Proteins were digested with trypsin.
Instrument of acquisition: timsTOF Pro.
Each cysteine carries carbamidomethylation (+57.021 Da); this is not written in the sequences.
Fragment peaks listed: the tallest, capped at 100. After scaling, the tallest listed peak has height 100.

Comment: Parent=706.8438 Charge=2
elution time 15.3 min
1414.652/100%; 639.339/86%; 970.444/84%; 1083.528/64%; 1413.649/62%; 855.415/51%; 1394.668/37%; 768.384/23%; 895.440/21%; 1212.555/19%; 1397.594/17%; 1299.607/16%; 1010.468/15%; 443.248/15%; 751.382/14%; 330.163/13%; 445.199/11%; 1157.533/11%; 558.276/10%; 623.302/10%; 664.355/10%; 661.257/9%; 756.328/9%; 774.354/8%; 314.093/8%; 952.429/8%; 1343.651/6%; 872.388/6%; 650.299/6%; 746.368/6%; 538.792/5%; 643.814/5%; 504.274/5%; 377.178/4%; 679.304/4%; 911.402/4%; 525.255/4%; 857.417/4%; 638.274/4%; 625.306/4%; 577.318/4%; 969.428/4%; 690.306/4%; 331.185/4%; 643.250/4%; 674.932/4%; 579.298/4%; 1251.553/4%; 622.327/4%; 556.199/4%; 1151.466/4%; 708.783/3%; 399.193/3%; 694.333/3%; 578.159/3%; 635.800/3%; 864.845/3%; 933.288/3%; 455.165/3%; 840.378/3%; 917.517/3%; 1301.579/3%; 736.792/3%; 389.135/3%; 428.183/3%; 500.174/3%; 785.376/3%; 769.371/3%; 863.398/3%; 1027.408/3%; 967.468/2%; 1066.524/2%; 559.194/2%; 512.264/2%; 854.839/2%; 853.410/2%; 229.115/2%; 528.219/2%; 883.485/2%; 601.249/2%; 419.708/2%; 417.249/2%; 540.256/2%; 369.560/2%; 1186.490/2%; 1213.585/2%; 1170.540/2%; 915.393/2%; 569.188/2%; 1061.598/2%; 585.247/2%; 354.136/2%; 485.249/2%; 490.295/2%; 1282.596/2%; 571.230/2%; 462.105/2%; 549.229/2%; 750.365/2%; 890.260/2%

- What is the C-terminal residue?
  Residue: lysine (K).

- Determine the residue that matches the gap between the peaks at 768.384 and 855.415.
  Difference 87.031, in line with serine (S) (residue mass 87.032).

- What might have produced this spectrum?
  ISELDSEPPNSPK 99%

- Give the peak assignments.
  639.339: y6; 768.384: y7; 855.415: y8; 970.444: y9; 1083.528: y10; 1212.555: y11; 1299.607: y12; 650.299: y12++; 330.163: b3; 443.248: b4; 558.276: b5; 774.354: b7; 525.255: y5-NH3; 622.327: y6-NH3; 750.365: y7-H2O; 419.708: y8-NH3++; 952.429: y9-H2O; 1066.524: y10-NH3; 1282.596: y12-NH3; 540.256: b5-H2O; 756.328: b7-H2O; 229.115: internal-LD

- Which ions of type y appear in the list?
  y6, y7, y8, y9, y10, y11 and y12.

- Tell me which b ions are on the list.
  b3, b4, b5 and b7.